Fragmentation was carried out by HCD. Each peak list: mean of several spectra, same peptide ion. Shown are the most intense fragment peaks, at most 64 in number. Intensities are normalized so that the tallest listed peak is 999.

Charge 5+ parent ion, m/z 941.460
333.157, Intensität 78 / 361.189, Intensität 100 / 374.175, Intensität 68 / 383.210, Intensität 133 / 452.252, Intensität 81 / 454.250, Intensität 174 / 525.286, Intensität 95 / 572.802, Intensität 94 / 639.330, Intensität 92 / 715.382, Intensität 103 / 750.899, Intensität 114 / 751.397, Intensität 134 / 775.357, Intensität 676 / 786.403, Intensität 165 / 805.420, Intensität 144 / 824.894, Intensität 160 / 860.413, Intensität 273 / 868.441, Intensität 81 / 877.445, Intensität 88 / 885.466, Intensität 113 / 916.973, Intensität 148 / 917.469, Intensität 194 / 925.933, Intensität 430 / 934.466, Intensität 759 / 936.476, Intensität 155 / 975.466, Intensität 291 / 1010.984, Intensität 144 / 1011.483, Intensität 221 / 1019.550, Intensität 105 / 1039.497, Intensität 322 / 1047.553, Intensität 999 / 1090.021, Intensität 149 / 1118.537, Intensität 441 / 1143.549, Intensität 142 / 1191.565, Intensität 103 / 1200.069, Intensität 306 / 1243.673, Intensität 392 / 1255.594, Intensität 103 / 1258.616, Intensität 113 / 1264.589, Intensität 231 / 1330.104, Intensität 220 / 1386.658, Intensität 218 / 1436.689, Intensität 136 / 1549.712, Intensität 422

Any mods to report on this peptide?
No, nothing to report.

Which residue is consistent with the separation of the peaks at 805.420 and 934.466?
gap=129.046; residue=glutamate (E); residue mass=129.043

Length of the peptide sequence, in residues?
It contains 43 residues.

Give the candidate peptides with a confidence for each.
AVHPLTGEEIPVWAANFVLMEYGTGAVMAVPGHDQRDYEFASK (confident, 99%)

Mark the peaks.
[(1047.553, "b10"), (934.466, "b9"), (775.357, "y13 2+"), (1118.537, "y21 2+"), (925.933, "y16 2+"), (1549.712, "y13"), (1243.673, "b12"), (1039.497, "y19 2+"), (1200.069, "y22 2+"), (975.466, "y17 2+"), (860.413, "y15 2+"), (1264.589, "y23 2+"), (1011.483, "y18 2+ isotope"), (1330.104, "y24 2+"), (1386.658, "y25 2+"), (917.469, "b17 2+ isotope"), (454.250, "internal PVWA"), (824.894, "y14 2+"), (1090.021, "y20 2+"), (916.973, "b17 2+"), (805.420, "b8"), (1010.984, "y18 2+"), (1143.549, "y9"), (751.397, "b14 2+ isotope"), (383.210, "internal PVW"), (750.899, "b14 2+"), (1019.550, "a10"), (715.382, "b13 2+"), (361.189, "internal NFV"), (525.286, "internal PVWAA"), (572.802, "b11 2+"), (639.330, "internal PVWAAN"), (452.252, "y4"), (333.157, "internal ANF"), (374.175, "internal LME")]

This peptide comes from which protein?
Leucine--tRNA ligase (leuS, P07813), residues 309 to 351.

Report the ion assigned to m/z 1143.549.
The peak at m/z 1143.549 is y9: the last 9 residues (QRDYEFASK), charge 1+.